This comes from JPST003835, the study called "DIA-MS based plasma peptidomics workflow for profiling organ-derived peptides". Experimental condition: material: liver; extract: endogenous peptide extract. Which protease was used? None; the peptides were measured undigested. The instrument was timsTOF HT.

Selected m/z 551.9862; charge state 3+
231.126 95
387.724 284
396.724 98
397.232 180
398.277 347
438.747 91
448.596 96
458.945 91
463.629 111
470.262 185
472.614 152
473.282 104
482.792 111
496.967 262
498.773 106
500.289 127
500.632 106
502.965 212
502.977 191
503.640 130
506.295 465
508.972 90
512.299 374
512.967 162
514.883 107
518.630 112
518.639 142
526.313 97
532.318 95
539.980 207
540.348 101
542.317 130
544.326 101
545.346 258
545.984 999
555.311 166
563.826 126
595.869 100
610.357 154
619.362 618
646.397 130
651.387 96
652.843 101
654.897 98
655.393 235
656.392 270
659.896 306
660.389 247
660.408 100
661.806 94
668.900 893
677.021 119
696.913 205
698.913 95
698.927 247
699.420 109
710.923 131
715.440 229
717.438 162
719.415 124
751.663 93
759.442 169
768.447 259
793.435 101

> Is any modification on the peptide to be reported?
Nope.

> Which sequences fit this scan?
EQLRKHFGIKVPTT
Probability correct: 99%

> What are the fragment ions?
387.724 -> b_6-H2O 2+; 396.724 -> b_6 2+; 398.277 -> internal-GIKV; 470.262 -> b_7 2+; 498.773 -> b_8 2+; 500.289 -> y_9 2+; 508.972 -> y_13 3+; 545.984 -> parent-H2O 3+; 555.311 -> b_9 2+; 610.357 -> b_10-H2O 2+; 619.362 -> b_10 2+; 655.393 -> b_5; 659.896 -> b_11-H2O 2+; 660.389 -> b_11-NH3 2+; 668.900 -> b_11 2+; 698.927 -> y_12 2+; 715.440 -> y_7; 759.442 -> b_13-NH3 2+